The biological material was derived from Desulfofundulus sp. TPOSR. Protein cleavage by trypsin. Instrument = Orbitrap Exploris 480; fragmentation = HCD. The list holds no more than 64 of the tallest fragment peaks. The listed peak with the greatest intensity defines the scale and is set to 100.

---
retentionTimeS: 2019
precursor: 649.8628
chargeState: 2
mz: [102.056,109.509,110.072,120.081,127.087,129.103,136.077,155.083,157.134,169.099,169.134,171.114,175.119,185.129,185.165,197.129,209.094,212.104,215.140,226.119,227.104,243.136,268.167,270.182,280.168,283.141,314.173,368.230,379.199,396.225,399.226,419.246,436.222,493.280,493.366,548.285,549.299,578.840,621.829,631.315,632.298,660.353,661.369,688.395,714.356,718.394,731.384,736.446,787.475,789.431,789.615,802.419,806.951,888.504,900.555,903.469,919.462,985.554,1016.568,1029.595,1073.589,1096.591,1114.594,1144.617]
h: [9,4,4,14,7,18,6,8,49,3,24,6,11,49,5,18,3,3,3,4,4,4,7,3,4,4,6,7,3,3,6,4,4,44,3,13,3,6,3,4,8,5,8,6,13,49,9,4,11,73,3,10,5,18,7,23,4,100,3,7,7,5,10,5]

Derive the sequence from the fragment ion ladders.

With m/z 649.8628 and charge 2+, the precursor has a neutral mass of 1297.711 Da.

y series, C-terminal end first, starting from the mass of water plus a proton (19.018):
y1 175.119: +156.101 = R
y3 419.246: +244.127 = perhaps F + P, or L/I + M (order unknown)
y4 548.285: +129.039 = E
y5 661.369: +113.084 = L/I
y6 718.394: +57.025 = G
y7 789.431: +71.037 = A
y8 888.504: +99.073 = V
y9 985.554: +97.050 = P
y10 1114.594: +129.040 = E
Difference between MH+ and the last y ion: 184.12 = perhaps A + L/I (order unknown)

The b ions, taken from the N-terminus, build up from a proton (1.007):
b2 185.129: +184.122 = perhaps A + L/I (order unknown)
b3 314.173: +129.044 = E

Putting the steps together: <184.122>EPVAGLE<244.127>R. This is not a full sequence. L stands for leucine or isoleucine, which have the same mass.

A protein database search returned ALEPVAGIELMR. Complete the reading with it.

- AL: calculated 184.121, observed 184.122
- LM: calculated 244.125, observed 244.127
Total: 1297.706 Da calculated, 1297.711 Da from the precursor.

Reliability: almost certain, 99%
Fragment assignments: E immonium 102.056; a2 157.134; int. PV-CO 169.134; y1 175.119; b2 185.129; int. PV 197.129; int. EP-H2O 209.094; int. LE-CO 215.140; int. EP 227.104; int. LE 243.136; int. PVA 268.167; b3 314.173; y3 419.246; y9++ 493.280; y4 548.285; y5 661.369; y6 718.394; y7 789.431; y8 888.504; y9 985.554; y10-H2O 1096.591; y10 1114.594
Apparently also in the isolation window: LGVEIVTNAVVGK (2+, m/z 649.89): b2 171.114; b3 270.182; b4 399.226; y8 787.475; y9 900.555; y10 1029.595